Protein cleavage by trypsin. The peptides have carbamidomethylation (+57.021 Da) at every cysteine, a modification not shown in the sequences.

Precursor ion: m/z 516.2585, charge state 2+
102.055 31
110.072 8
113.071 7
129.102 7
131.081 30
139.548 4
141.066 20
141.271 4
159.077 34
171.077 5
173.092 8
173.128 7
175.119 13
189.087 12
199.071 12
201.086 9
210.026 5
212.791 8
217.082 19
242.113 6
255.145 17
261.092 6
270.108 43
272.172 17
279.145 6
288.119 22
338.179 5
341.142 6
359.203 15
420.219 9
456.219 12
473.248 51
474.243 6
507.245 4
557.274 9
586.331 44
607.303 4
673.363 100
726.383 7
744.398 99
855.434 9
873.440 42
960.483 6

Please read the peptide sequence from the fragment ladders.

In neutral form, the 2+ precursor at m/z 516.2585 has a mass of 1030.502 Da.

y ladder (C-terminus first), start = water + proton (19.018):
y1 175.119: +156.101 = R
y2 272.172: +97.053 = P
y3 359.203: +87.031 = S
y4 473.248: +114.045 = N
y5 586.331: +113.083 = L/I
y6 673.363: +87.032 = S
y7 744.398: +71.035 = A
y8 873.440: +129.042 = E
y9 960.483: +87.043 = S
From the final y ion to the whole peptide (MH+): 71.03 = A

Take a proton (1.007) as the start and read the b series from the N-terminus:
b2 159.077: +158.070 = a gap (could be A + S, or G + T, in either order)
b3 288.119: +129.042 = E

This spectrum was matched to ASEASLNSPR, which has a computed mass of 1030.504 Da. Telling L from I takes more than these masses.

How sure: almost certain, 99%
Identified fragments: 102.055 [immonium E]; 131.081 [a2]; 141.066 [b2-H2O]; 159.077 [b2]; 173.092 [EA-CO internal]; 175.119 [y1]; 189.087 [SE-CO internal]; 199.071 [SE-H2O internal]; 201.086 [EA internal]; 217.082 [SE internal]; 255.145 [y2-NH3]; 270.108 [b3-H2O]; 272.172 [y2]; 288.119 [b3]; 341.142 [b4-H2O]; 359.203 [y3]; 456.219 [y4-NH3]; 473.248 [y4]; 586.331 [y5]; 673.363 [y6]; 726.383 [y7-H2O]; 744.398 [y7]; 855.434 [y8-H2O]; 873.440 [y8]; 960.483 [y9]